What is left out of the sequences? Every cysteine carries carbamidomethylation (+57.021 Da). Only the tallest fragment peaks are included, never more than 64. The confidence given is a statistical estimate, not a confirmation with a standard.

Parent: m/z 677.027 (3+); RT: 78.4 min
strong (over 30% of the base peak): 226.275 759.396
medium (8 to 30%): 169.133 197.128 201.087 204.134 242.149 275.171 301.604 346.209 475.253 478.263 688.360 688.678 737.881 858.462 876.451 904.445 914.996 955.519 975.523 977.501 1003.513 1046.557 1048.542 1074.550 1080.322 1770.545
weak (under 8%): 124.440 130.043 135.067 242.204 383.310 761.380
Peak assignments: no ion series assigned
ID: no confident match
Measured neutral mass: 2028.059 Da

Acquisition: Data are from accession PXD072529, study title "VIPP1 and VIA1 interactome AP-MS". The study covers Synechocystis sp. PCC 6803 and Chlamydomonas reinhardtii. Experimental condition: extract: co-immunoprecipitation eluate, in-gel trypsin digest. Cleaved with trypsin. The peptide ions were fragmented by HCD.